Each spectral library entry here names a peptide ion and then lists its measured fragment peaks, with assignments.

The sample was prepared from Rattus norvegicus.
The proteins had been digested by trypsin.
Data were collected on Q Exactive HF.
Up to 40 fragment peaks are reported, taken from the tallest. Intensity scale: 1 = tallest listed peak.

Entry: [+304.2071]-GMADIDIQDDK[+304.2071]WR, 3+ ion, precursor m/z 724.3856
175.119 ... 0.070 <y1>
230.170 ... 0.048
233.180 ... 0.030
305.214 ... 0.034 <whole tag>
362.236 ... 0.032 <b1>
493.276 ... 0.040 <b2>
564.311 ... 0.029 <b3>
636.374 ... 0.046
679.340 ... 0.176 <b4>
748.390 ... 0.053
752.404 ... 0.030
792.425 ... 0.036 <b5>
793.499 ... 0.128 <y3>
907.450 ... 0.213 <b6>
908.526 ... 0.122 <y4>
1023.554 ... 0.050 <y5>
1104.562 ... 0.091
1107.572 ... 0.112
1151.613 ... 0.066 <y6>
1264.697 ... 0.193 <y7>
1264.713 ... 0.034
1332.673 ... 0.056
1335.682 ... 0.067
1379.732 ... 0.078 <y8>
1492.807 ... 0.134 <y9>
1607.833 ... 0.050 <y10>
1678.871 ... 0.049 <y11>
1809.918 ... 0.034 <y12>
1832.848 ... 0.052
1838.867 ... 0.067
1849.865 ... 0.230
1854.886 ... 0.088
1858.893 ... 0.156
1878.860 ... 0.030
1882.874 ... 0.053
1941.974 ... 0.037
1992.982 ... 0.062
1995.994 ... 0.074
2011.005 ... 1.000
2171.138 ... 0.434 <parent>
Probability correct: 0.99

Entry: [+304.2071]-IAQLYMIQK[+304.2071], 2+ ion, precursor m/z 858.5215
120.081 ... 0.116
136.076 ... 0.205 <Imm-Y>
230.170 ... 0.202
233.180 ... 0.174
305.214 ... 0.371 <whole tag>
388.288 ... 0.125
390.303 ... 0.304 <a1>
418.298 ... 0.689 <b1>
451.320 ... 0.564 <y1>
489.335 ... 0.310 <b2>
562.352 ... 0.122 <y2-NH3>
566.325 ... 0.100
579.378 ... 0.396 <y2>
617.394 ... 0.539 <b3>
649.418 ... 0.311
671.354 ... 0.095
679.410 ... 0.101
692.462 ... 0.329 <y3>
702.484 ... 0.096 <a4>
730.478 ... 0.557 <b4>
766.442 ... 0.223
779.367 ... 0.230
814.439 ... 0.157
823.502 ... 0.368 <y4>
824.431 ... 0.135
893.541 ... 0.633 <b5>
953.475 ... 0.232
986.566 ... 0.358 <y5>
1024.582 ... 0.555 <b6>
1052.544 ... 0.118
1099.651 ... 0.197 <y6>
1136.665 ... 0.295
1227.711 ... 0.102 <y7>
1265.724 ... 0.154 <b8>
1298.746 ... 0.289 <y8>
1541.887 ... 0.109
1554.899 ... 0.787
1558.911 ... 0.773
1698.005 ... 0.121
1716.039 ... 1.000 <parent>
Probability correct: 0.99

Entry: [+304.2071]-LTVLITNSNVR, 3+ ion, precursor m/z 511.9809
175.119 ... 0.196 <y1>
199.180 ... 0.065
202.082 ... 0.045 <internal NS>
204.087 ... 0.041
216.098 ... 0.035 <internal TN>
257.161 ... 0.033 <y2-NH3>
274.187 ... 0.034 <y2>
305.214 ... 0.040 <whole tag>
388.230 ... 0.038 <y3>
390.303 ... 0.048 <a1>
418.298 ... 0.224 <b1>
475.262 ... 0.162 <y4>
475.320 ... 0.049
501.335 ... 0.214 <b2-H2O>
519.346 ... 0.600 <b2>
572.278 ... 0.079 <y5-NH3>
574.388 ... 0.052
589.305 ... 0.372 <y5>
590.419 ... 0.132 <a3>
600.404 ... 0.214 <b3-H2O>
617.409 ... 0.038
618.414 ... 0.939 <b3>
636.404 ... 0.062
646.327 ... 0.061
672.342 ... 0.044 <y6-H2O>
673.326 ... 0.111 <y6-NH3>
690.353 ... 1.000 <y6>
703.503 ... 0.057 <a4>
731.498 ... 0.578 <b4>
735.471 ... 0.059
785.426 ... 0.054 <y7-H2O>
786.410 ... 0.053 <y7-NH3>
803.436 ... 0.464 <y7>
861.531 ... 0.100
862.530 ... 0.263
865.542 ... 0.097
866.544 ... 0.202
892.534 ... 0.035
916.520 ... 0.128 <y8>
1022.667 ... 0.398
Probability correct: 0.99

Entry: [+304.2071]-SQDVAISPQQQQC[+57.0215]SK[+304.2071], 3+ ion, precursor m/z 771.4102
115.086 ... 0.049
198.124 ... 0.041 <internal PQ-CO>
226.119 ... 0.206 <internal PQ>
240.098 ... 0.088
243.145 ... 0.044
257.124 ... 0.079 <internal QQ>
305.214 ... 0.041 <whole tag>
354.177 ... 0.153 <internal PQQ>
368.156 ... 0.054
392.246 ... 0.045 <b1>
441.209 ... 0.050 <internal SPQQ>
451.320 ... 0.199 <y1>
482.236 ... 0.071 <internal PQQQ>
520.305 ... 0.049 <b2>
538.352 ... 0.334 <y2>
569.267 ... 0.041
635.332 ... 0.541 <b3>
698.383 ... 0.497 <y3>
706.406 ... 0.043 <a4>
734.400 ... 0.527 <b4>
777.443 ... 0.051 <a5>
804.434 ... 0.058
805.437 ... 1.000 <b5>
808.429 ... 0.043 <y4-H2O>
809.414 ... 0.120 <y4-NH3>
826.441 ... 0.277 <y4>
890.526 ... 0.070 <a6>
918.521 ... 0.527 <b6>
936.486 ... 0.073 <y5-H2O>
937.473 ... 0.098 <y5-NH3>
954.500 ... 0.167 <y5>
977.557 ... 0.049 <a7>
987.543 ... 0.186 <b7-H2O>
1005.553 ... 0.528 <b7>
1064.546 ... 0.090 <y6-H2O>
1065.531 ... 0.089 <y6-NH3>
1082.558 ... 0.100 <y6>
1230.666 ... 0.047 <b9>
1290.643 ... 0.117 <y8-NH3>
1307.669 ... 0.278 <y8>
Probability correct: 0.99